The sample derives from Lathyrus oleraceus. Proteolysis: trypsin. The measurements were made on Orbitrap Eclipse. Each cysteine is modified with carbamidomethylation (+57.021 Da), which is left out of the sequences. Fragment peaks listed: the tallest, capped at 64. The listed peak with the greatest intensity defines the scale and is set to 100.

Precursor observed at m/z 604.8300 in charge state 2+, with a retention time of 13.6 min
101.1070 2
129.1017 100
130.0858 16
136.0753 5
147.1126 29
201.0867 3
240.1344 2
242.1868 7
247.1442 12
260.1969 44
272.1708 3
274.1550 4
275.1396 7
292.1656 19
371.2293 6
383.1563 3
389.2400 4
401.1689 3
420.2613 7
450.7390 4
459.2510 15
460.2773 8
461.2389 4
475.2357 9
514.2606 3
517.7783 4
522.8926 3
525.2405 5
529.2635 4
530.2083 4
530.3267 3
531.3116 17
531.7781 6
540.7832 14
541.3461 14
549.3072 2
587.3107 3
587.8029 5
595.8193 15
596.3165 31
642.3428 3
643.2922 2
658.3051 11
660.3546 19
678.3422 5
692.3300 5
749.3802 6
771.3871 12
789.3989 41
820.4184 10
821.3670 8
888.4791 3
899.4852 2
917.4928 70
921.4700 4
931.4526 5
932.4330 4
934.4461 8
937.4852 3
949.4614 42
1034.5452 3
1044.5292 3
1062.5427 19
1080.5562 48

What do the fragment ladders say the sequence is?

Neutral mass 1207.645 Da (precursor m/z 604.8300, 2+).

y series, reading in from the C-terminus, initial value water plus a proton (19.018):
y1 147.1126: +128.0948 = K
y2 260.1969: +113.0843 = L/I
y3 389.2400: +129.0431 = E
y4 460.2773: +71.0373 = A
y5 531.3116: +71.0343 = A
y6 660.3546: +129.0430 = E
y7 789.3989: +129.0443 = E
y8 917.4928: +128.0939 = K
y9 1080.5562: +163.0634 = Y
Whole peptide (MH+) minus the last y ion: 128.10 = K

b series, read from the N-terminus, beginning at a proton (1.007):
b2 292.1656: +291.1583 = a gap consistent with K + Y
b3 420.2613: +128.0957 = K
b4 549.3072: +129.0459 = E
b5 678.3422: +129.0350 = E
b6 749.3802: +71.0380 = A
b7 820.4184: +71.0382 = A
b8 949.4614: +129.0430 = E
b9 1062.5427: +113.0813 = L/I
Gap from the last b ion to MH+ - H2O: 128.10 = K

The sequence assigned to this spectrum is KYKEEAAELK, and its computed mass is 1207.645 Da. The mass differences alone cannot distinguish L from I.

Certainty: high, 99%
Peak labels: 101.1070 is a(1); 129.1017 is y(1)-H2O; 130.0858 is y(1)-NH3; 136.0753 is imm(Y); 147.1126 is y(1); 201.0867 is int. EA; 242.1868 is y(2)-H2O; 260.1969 is y(2); 274.1550 is b(2)-H2O; 275.1396 is b(2)-NH3; 292.1656 is b(2); 371.2293 is y(3)-H2O; 389.2400 is y(3); 401.1689 is int. EEAA; 420.2613 is b(3); 450.7390 is y(8)-NH3^2; 459.2510 is y(8)^2; 460.2773 is y(4); 475.2357 is b(8)^2; 531.3116 is y(5); 531.7781 is b(9)^2; 540.7832 is y(9)^2; 549.3072 is b(4); 595.8193 is parent-H2O^2; 596.3165 is parent-NH3^2; 642.3428 is y(6)-H2O; 660.3546 is y(6); 678.3422 is b(5); 749.3802 is b(6); 771.3871 is y(7)-H2O; 789.3989 is y(7); 820.4184 is b(7); 899.4852 is y(8)-H2O; 917.4928 is y(8); 921.4700 is a(8); 931.4526 is b(8)-H2O; 932.4330 is b(8)-NH3; 949.4614 is b(8); 1034.5452 is a(9); 1044.5292 is b(9)-H2O; 1062.5427 is b(9); 1080.5562 is y(9)